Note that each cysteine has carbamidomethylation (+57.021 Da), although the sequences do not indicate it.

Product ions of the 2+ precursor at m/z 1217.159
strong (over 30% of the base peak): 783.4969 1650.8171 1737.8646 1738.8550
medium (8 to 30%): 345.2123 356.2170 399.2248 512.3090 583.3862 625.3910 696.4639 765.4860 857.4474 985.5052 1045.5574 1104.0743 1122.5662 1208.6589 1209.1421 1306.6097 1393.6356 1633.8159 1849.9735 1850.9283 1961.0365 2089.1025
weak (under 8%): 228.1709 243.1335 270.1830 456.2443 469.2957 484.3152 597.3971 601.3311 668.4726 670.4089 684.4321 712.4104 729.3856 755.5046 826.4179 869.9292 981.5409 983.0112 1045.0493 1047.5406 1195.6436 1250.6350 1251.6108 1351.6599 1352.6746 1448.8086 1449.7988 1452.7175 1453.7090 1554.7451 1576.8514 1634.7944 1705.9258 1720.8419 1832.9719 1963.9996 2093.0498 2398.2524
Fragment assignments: [(345.2123, "y3 +PTK"), (601.3311, "y5 +QQ"), (729.3856, "y6 +Q"), (857.4474, "y7 +Q"), (985.5052, "y8 +Q"), (1122.5662, "y9 +H"), (1250.6350, "y10 +Q"), (1351.6599, "y11 +T"), (1452.7175, "y12 +T"), (1650.8171, "y14 +PT"), (1737.8646, "y15 +S"), (1850.9283, "y16 +L"), (1963.9996, "y17 +L"), (2093.0498, "y18 +E"), (228.1709, "b2 +VK"), (583.3862, "b5 +LEL"), (696.4639, "b6 +L"), (783.4969, "b7 +S"), (1448.8086, "b13"), (1576.8514, "b14 +Q"), (1832.9719, "b16 +QQ"), (1961.0365, "b17 +Q"), (2089.1025, "b18 +Q"), (1045.0493, "b18^2"), (456.2443, "y4-NH3"), (1633.8159, "y14-NH3"), (1720.8419, "y15-NH3"), (765.4860, "b7-H2O"), (668.4726, "a6"), (755.5046, "a7"), (1208.6589, "precursor-NH3^2"), (243.1335, "int(LE)"), (356.2170, "int(LEL)"), (399.2248, "int(LSPT)"), (484.3152, "int(KLEL)"), (1352.6746, "y11 iso1"), (1453.7090, "y12 iso1")]
ID: VKLELLSPTTTQHQQQQQPTK (firm, 99%)
Mods: none
Monoisotopic mass: 2432.3023 Da
Source protein: 5-hydroxyisourate hydrolase (SMACR_04493, A0A8S9A055)
Position in protein: 25-45
Order not shown by the fragments: V1-K2, P8-T9, P19-K21

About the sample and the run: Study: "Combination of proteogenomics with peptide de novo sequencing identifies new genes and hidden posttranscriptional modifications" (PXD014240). Sampled organism(s): Sordaria macrospora. The sample: strain: R19027 (wild type); genotype: wild type; genome: PRJNA391581; material: mycelium; time: 7 days; medium: BMM liquid medium; method: trypsin digestion, pH 8. Enzyme: trypsin.